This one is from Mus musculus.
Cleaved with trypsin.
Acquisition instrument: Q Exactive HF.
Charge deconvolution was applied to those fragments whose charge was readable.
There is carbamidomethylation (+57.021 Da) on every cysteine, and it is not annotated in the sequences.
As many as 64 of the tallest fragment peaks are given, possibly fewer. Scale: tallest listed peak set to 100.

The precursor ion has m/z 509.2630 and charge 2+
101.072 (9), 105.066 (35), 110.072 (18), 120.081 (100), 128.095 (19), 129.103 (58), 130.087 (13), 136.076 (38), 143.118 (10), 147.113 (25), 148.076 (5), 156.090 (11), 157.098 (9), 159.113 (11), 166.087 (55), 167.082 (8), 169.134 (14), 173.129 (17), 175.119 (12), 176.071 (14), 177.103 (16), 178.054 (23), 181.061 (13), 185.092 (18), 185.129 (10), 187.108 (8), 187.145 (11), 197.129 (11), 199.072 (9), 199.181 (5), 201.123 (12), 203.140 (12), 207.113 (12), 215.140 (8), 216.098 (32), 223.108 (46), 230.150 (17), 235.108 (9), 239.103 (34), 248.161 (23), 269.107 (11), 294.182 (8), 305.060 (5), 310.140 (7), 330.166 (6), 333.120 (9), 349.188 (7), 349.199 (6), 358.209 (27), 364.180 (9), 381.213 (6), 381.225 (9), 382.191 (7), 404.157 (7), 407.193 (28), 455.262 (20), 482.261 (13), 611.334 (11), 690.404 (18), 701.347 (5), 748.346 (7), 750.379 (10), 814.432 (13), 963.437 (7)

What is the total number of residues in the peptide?
A total of 9 residues.

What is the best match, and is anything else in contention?
TKHMLPSGF
How sure: 0.98

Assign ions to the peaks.
110.072 imm. H, 120.081 imm. F, 148.076 y1-H2O, 166.087 y1, 223.108 y2, 230.150 b2, 310.140 y3, 349.199 b3-H2O, 382.191 internal HML, 407.193 y4, 611.334 b5

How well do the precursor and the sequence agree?
The theoretical value, m/z 509.2629, yields a relative error of +0.1 ppm.

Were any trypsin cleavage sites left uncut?
1; cleavage was missed after K2.